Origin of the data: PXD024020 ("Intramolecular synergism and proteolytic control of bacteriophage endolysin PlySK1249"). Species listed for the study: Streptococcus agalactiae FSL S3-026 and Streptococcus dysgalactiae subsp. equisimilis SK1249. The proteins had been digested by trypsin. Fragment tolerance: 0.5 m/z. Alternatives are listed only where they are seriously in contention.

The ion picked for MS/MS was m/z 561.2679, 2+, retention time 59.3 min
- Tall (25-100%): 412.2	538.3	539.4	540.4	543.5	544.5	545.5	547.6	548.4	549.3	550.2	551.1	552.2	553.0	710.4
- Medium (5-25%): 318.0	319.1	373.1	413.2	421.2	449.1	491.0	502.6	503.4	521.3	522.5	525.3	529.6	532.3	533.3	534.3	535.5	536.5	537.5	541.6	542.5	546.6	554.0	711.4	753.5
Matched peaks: none
Rank 1: unknown
Neutral mass: 1120.521 Da